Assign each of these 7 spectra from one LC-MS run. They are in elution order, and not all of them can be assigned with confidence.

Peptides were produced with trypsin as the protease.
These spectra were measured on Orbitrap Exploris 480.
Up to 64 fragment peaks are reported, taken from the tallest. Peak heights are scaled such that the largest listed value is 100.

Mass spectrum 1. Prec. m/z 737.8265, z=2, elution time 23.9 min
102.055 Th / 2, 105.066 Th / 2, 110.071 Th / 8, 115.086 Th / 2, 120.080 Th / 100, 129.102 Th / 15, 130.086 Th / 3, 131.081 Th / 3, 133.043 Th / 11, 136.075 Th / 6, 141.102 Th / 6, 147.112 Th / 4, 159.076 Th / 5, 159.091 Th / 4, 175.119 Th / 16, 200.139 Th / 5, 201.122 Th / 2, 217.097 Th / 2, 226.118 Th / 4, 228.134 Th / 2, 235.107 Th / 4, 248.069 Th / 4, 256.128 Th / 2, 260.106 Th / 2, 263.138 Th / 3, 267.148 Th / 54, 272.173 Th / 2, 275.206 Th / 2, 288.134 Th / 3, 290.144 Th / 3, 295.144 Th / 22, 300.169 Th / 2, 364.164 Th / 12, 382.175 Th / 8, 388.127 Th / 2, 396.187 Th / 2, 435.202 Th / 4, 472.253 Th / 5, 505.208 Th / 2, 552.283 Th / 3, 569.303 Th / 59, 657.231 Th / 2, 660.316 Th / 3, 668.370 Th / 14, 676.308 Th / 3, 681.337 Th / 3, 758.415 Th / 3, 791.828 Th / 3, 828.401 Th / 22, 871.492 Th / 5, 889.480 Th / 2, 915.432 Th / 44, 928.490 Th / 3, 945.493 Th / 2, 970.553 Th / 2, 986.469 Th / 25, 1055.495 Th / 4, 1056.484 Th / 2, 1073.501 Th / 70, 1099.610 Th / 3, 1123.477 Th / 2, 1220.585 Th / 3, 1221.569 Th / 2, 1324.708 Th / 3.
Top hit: FFSASC[+57.0215]VP[+15.9949]C[+57.0215]IDR
Reliability: outside chance
Runners-up: -
Peak annotations: 120.08 -> imm(F), 133.04 -> imm(C(cam)), 175.12 -> y1, 267.15 -> a2, 290.14 -> y2, 295.14 -> b2, 364.16 -> b3-H2O, 382.18 -> b3, 435.20 -> b4-H2O, 676.31 -> y5

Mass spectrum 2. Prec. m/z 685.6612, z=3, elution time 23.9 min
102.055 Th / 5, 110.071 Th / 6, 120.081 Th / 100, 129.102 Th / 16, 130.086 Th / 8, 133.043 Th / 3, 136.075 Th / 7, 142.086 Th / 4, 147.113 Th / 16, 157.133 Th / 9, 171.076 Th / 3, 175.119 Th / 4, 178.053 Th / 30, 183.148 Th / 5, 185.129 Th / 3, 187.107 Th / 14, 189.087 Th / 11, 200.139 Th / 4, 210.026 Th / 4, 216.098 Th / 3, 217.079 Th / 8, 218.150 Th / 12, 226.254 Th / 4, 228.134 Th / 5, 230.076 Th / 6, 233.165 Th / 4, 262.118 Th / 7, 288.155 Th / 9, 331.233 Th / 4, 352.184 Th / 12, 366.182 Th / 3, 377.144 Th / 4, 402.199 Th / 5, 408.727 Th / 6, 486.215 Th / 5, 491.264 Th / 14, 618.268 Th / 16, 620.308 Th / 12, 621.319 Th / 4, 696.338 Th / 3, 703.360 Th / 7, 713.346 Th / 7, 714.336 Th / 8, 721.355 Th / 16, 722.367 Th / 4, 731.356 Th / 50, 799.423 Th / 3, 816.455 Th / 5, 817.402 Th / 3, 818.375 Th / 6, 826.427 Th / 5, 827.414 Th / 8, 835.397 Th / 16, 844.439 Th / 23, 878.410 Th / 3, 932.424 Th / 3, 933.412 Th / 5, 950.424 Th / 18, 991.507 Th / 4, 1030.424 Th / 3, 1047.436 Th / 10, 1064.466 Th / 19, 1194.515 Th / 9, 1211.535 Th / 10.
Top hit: SETK[+58.0055]NLLFNDNTEC[+57.0215]LAK
Reliability: favoured
Runners-up: -
Peak annotations: 102.06 -> imm(E), 120.08 -> imm(F), 129.10 -> y1-H2O, 130.09 -> y1-NH3, 133.04 -> imm(C(cam)), 147.11 -> y1, 157.13 -> internal LA-CO, 185.13 -> internal LA, 189.09 -> a2, 200.14 -> y2-H2O, 216.10 -> internal NT, 217.08 -> b2, 218.15 -> y2, 228.13 -> internal NL, 230.08 -> internal ND, 262.12 -> internal FN, 288.16 -> internal TK[+58.0055], 331.23 -> y3, 366.18 -> b6++, 377.14 -> internal FND, 402.20 -> internal TK[+58.0055]N, 486.22 -> b4-H2O, 491.26 -> y4, 618.27 -> b5, 620.31 -> y5, 703.36 -> a6, 713.35 -> b6-H2O, 714.34 -> b6-NH3, 721.36 -> y6, 731.36 -> b6, 818.38 -> y7-NH3, 826.43 -> b7-H2O, 827.41 -> b7-NH3, 835.40 -> y7, 844.44 -> b7, 950.42 -> y8, 991.51 -> b8, 1047.44 -> y9-NH3, 1064.47 -> y9, 1194.52 -> y10-NH3, 1211.54 -> y10

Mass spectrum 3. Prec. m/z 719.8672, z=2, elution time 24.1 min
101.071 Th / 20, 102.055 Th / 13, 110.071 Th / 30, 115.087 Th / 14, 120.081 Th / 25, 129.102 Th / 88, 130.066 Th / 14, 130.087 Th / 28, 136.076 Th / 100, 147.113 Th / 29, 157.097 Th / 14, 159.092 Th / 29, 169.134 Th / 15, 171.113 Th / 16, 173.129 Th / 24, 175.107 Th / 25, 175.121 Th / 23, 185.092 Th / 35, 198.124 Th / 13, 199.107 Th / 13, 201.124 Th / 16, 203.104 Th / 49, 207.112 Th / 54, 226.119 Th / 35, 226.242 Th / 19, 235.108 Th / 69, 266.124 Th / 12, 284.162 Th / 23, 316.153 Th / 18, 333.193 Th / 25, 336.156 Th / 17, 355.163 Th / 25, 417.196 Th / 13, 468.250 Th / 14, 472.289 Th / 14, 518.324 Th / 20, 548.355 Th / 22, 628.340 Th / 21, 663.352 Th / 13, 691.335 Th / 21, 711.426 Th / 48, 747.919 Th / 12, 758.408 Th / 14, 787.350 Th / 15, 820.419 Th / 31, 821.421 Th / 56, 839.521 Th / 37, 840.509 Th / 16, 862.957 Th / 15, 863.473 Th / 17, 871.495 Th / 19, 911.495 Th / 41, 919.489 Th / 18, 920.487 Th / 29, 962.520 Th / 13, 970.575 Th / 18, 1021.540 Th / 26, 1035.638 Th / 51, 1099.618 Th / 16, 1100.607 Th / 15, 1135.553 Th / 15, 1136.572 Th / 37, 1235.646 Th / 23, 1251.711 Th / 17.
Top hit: TTVDTVTGSELWK via the M+2 peak
Reliability: secure
Runners-up: -
Peak annotations: 102.06 -> imm(E), 129.10 -> y1-H2O, 130.09 -> y1-NH3, 147.11 -> y1, 159.09 -> imm(W), 175.11 -> a2, 185.09 -> b2-H2O, 203.10 -> b2, 284.16 -> b3-H2O, 333.19 -> y2, 417.20 -> b4, 820.42 -> y7, 821.42 -> y7 M+1, 919.49 -> y8, 920.49 -> y8 M+1, 1135.55 -> y10

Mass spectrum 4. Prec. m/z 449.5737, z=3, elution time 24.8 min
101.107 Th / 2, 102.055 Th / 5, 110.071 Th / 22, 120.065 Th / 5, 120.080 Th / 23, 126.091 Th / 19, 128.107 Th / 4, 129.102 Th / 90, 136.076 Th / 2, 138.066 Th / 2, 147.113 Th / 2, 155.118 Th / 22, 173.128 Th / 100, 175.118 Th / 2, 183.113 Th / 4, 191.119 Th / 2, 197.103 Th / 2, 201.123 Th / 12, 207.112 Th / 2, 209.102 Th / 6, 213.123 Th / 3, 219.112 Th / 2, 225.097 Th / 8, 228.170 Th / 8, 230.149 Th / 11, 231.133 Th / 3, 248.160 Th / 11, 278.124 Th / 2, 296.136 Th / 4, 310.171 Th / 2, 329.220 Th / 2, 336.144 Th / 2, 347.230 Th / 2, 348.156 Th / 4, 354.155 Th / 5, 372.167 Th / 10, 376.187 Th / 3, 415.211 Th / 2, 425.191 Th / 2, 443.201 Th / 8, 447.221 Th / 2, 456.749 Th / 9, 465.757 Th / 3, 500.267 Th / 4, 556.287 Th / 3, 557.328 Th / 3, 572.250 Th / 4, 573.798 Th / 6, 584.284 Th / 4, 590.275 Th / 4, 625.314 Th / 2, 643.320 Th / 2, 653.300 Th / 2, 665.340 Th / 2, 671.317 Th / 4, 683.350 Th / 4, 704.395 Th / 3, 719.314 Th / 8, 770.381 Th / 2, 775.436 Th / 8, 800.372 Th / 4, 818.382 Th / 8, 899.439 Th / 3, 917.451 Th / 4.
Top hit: no reliable match

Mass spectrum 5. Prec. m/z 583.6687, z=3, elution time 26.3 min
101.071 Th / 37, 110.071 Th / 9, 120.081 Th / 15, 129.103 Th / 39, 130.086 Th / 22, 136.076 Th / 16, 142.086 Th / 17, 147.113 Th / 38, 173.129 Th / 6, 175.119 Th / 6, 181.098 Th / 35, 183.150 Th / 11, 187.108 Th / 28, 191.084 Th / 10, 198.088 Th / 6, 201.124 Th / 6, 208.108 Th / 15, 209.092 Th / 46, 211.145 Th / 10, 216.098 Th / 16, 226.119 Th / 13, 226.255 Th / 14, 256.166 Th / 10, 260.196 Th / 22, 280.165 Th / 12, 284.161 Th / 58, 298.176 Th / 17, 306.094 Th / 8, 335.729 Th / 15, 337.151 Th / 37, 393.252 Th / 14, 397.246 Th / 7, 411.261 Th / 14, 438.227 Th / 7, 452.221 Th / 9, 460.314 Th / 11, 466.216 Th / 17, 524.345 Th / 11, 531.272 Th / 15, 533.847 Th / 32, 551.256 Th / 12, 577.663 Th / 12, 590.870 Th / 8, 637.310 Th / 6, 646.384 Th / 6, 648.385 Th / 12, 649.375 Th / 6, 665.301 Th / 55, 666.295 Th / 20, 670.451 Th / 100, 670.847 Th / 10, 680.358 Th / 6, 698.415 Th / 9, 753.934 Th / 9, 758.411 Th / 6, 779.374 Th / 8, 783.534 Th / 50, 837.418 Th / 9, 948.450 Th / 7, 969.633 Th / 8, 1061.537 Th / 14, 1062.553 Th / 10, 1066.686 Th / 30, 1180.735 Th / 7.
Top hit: QPQSQNPK[+58.0055]LPLSILK
Reliability: favoured
Runners-up: -
Peak annotations: 101.07 -> a1, 129.10 -> y1-H2O, 130.09 -> y1-NH3, 147.11 -> y1, 173.13 -> internal LS-CO, 183.15 -> internal LP-CO, 198.09 -> internal QS-H2O, 201.12 -> internal LS, 208.11 -> b2-H2O, 209.09 -> b2-NH3, 211.15 -> internal LP, 216.10 -> internal QS, 226.12 -> b2, 256.17 -> internal PK[+58.0055]-CO, 260.20 -> y2, 280.17 -> internal PLS-H2O, 284.16 -> internal PK[+58.0055], 298.18 -> internal PLS, 335.73 -> y6++, 337.15 -> b3-NH3, 397.25 -> internal PK[+58.0055]L, 411.26 -> internal LPLS, 460.31 -> y4, 524.35 -> internal PLSIL, 531.27 -> b9-H2O++, 533.85 -> y9++, 551.26 -> b5-H2O, 577.66 -> parent-H2O+++, 590.87 -> y10++, 646.38 -> y11-NH3++, 665.30 -> b6-H2O, 670.45 -> y6, 698.42 -> y12++, 753.93 -> y13-NH3++, 783.53 -> y7, 948.45 -> b8-H2O, 969.63 -> y8, 1061.54 -> b9-H2O, 1066.69 -> y9, 1180.74 -> y10

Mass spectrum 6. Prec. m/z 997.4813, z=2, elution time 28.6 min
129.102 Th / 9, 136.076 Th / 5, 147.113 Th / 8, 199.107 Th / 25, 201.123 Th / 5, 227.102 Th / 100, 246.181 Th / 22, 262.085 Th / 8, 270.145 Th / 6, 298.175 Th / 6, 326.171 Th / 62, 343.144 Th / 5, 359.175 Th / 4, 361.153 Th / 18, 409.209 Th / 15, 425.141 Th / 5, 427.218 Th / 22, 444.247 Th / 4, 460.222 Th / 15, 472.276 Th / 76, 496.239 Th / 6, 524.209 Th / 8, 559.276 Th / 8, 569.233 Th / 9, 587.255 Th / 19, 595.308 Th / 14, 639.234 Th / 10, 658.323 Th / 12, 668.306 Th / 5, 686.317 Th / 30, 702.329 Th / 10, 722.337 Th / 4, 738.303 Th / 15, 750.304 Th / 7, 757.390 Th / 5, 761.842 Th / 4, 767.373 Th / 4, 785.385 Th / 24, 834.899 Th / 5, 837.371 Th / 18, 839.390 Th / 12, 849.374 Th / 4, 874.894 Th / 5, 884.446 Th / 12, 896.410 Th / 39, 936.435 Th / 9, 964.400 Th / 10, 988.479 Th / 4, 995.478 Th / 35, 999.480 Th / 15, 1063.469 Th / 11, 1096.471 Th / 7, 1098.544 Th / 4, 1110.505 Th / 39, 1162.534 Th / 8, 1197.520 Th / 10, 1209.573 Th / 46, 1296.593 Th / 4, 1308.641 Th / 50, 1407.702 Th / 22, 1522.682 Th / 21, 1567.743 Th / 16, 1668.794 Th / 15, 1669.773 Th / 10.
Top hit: PEVTC[+57.0215]VVVDVGHDDPEVK
Reliability: secure
Runners-up: -
Peak annotations: 129.10 -> y1-H2O, 147.11 -> y1, 199.11 -> a2, 201.12 -> internal VT, 227.10 -> b2, 246.18 -> y2, 262.09 -> internal TC[+57.0215], 298.18 -> a3, 326.17 -> b3, 343.14 -> internal VTC[+57.0215]-H2O, 359.18 -> internal C[+57.0215]VV, 361.15 -> internal VTC[+57.0215], 409.21 -> b4-H2O, 425.14 -> internal GHDD, 427.22 -> b4, 460.22 -> internal VTC[+57.0215]V, 472.28 -> y4, 569.23 -> b5-H2O, 658.32 -> a6, 668.31 -> b6-H2O, 686.32 -> b6, 702.33 -> y6, 757.39 -> a7, 761.84 -> b14++, 767.37 -> b7-H2O, 785.39 -> b7, 834.90 -> y15++, 839.39 -> y7, 874.89 -> b16++, 884.45 -> b8, 896.41 -> y8, 988.48 -> parent-H2O++, 995.48 -> y9, 999.48 -> b9, 1098.54 -> b10, 1110.51 -> y10, 1209.57 -> y11, 1308.64 -> y12, 1407.70 -> y13, 1522.68 -> b14, 1567.74 -> y14, 1668.79 -> y15

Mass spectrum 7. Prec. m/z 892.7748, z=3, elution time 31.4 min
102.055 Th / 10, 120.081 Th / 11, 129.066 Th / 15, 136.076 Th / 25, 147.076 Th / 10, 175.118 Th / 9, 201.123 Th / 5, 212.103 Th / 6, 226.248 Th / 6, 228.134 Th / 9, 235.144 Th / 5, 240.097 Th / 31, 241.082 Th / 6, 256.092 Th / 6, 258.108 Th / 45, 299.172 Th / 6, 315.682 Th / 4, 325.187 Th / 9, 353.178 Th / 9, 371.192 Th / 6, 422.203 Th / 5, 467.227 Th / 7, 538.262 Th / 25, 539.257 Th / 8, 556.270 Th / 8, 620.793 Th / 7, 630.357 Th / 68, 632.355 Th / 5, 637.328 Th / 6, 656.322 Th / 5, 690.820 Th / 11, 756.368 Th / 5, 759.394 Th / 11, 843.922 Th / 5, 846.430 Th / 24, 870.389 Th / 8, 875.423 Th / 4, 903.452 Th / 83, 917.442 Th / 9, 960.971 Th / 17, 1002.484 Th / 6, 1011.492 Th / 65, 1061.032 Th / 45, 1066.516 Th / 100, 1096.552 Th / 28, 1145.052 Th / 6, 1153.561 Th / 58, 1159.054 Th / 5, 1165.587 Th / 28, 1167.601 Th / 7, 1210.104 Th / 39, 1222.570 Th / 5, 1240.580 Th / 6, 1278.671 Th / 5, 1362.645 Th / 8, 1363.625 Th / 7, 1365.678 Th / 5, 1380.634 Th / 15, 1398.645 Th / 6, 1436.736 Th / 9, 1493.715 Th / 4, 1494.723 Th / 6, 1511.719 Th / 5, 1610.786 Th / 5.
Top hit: EQINAVTSFLDASLVYGSEPSLASR, carrying a sodium ion in place of a proton (+21.982 Da) at an undetermined site
Reliability: probable
Runners-up: -
Peak annotations: 102.06 -> a1, 120.08 -> imm(F), 136.08 -> imm(Y), 175.12 -> y1, 201.12 -> internal VT, 228.13 -> internal IN, 240.10 -> b2-H2O, 241.08 -> b2-NH3, 258.11 -> b2, 299.17 -> internal INA, 315.68 -> y6++, 353.18 -> b3-H2O, 371.19 -> b3, 467.23 -> b4-H2O, 538.26 -> b5-H2O, 556.27 -> b5, 630.36 -> y6, 637.33 -> b6-H2O, 759.39 -> y7, 843.92 -> y16++, 846.43 -> y8, 903.45 -> y9, 917.44 -> y17++, 960.97 -> y18++, 1002.48 -> y19-H2O++, 1011.49 -> y19++, 1061.03 -> y20++, 1066.52 -> y10, 1096.55 -> y21++, 1145.05 -> y22-NH3++, 1153.56 -> y22++, 1165.59 -> y11, 1210.10 -> y23++, 1222.57 -> b11-H2O, 1240.58 -> b11, 1278.67 -> y12, 1365.68 -> y13, 1380.63 -> b13-H2O, 1398.65 -> b13, 1436.74 -> y14, 1493.72 -> b14-H2O, 1494.72 -> b14-NH3, 1511.72 -> b14, 1610.79 -> b15